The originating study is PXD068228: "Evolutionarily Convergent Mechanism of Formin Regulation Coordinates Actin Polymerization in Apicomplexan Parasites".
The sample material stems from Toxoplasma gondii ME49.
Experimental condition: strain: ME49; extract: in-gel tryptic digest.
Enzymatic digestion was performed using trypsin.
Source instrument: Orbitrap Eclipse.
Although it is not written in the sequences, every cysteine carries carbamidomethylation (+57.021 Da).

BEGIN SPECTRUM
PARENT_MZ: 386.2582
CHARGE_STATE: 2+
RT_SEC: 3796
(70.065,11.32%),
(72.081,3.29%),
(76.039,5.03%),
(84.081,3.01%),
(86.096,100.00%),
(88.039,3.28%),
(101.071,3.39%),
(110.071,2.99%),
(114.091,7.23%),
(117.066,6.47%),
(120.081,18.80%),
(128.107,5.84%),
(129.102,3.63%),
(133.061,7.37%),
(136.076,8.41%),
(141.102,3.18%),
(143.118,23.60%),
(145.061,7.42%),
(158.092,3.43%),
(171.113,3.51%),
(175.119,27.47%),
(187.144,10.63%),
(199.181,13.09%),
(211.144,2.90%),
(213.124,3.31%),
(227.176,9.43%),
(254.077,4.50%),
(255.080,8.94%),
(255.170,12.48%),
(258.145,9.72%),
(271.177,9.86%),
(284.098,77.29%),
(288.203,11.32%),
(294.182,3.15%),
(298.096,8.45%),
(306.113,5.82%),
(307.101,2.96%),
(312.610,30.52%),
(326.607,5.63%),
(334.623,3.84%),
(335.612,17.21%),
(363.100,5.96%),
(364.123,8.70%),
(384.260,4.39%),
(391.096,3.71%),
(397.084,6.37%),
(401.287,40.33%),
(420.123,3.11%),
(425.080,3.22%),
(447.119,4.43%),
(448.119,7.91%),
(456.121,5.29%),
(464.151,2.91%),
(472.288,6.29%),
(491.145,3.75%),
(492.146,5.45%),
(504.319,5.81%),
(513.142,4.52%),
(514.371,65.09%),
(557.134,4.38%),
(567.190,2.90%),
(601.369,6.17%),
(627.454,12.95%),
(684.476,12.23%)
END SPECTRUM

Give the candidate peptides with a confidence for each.
#1 SGLLLLR | confident, 99%

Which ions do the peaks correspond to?
175.119,y1+
288.203,y2+
401.287,y3+
514.371,y4+
627.454,y5+
684.476,y6+
145.061,b2+
258.145,b3+
158.092,y1-NH3+
271.177,y2-NH3+
384.260,y3-NH3+
117.066,a2+
143.118,int. GL-CO
171.113,int. GL
199.181,int. LL-CO
227.176,int. LL
86.096,Imm-L/I